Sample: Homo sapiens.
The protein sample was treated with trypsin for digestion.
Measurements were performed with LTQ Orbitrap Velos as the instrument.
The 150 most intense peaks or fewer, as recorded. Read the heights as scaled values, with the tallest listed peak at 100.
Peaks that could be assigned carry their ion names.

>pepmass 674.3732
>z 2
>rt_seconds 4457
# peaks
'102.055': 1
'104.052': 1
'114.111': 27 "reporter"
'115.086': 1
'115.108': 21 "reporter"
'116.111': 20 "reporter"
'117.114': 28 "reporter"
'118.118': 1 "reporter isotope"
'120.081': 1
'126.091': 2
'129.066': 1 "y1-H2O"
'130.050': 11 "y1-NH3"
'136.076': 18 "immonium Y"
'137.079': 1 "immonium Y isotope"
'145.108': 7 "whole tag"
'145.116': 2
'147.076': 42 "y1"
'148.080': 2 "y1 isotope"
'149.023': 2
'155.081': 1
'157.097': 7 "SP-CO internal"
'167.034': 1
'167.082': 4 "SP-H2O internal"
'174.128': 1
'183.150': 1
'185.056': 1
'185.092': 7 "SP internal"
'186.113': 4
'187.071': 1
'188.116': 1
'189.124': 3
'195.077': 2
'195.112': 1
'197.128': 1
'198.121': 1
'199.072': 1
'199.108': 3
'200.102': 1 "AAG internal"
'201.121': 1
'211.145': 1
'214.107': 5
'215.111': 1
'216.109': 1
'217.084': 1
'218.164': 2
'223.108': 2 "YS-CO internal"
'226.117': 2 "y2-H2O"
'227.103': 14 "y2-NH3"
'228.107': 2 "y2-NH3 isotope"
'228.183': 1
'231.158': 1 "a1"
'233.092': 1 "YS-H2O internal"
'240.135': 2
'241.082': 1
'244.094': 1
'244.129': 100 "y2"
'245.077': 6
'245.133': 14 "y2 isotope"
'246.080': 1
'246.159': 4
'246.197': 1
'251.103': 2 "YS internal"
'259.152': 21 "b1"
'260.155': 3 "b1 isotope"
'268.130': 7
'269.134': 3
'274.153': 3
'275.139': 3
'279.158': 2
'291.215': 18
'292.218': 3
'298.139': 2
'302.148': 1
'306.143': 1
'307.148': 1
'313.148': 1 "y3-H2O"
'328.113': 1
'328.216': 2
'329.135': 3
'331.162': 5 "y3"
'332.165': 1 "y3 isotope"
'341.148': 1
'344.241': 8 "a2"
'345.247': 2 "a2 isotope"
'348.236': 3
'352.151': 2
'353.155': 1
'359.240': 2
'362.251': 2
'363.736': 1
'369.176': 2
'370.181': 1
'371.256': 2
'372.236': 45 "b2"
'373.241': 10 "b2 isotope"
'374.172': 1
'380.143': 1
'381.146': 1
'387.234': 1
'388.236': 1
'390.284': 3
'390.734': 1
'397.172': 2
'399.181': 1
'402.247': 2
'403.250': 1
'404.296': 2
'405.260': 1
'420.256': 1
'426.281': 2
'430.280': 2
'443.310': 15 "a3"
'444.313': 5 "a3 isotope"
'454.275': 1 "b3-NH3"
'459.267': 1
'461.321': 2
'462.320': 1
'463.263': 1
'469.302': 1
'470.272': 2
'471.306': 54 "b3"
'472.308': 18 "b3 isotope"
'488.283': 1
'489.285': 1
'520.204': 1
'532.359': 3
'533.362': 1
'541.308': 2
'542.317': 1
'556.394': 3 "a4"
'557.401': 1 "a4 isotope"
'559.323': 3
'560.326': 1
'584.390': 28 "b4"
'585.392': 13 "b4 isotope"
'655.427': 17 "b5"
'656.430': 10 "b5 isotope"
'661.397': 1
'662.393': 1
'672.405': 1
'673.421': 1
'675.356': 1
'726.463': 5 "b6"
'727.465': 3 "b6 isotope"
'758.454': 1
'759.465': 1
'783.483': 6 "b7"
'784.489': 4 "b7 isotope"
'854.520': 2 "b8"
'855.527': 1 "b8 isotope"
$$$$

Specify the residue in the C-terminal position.
Q (glutamine).

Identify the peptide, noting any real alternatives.
[+144.1021]-NLVLAAGAYSPQ
Est. probability: 0.99
Lower-ranked matches: none in contention

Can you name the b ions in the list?
b1, b2, b3, b4, b5, b6, b7 and b8.

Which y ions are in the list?
y1, y2 and y3.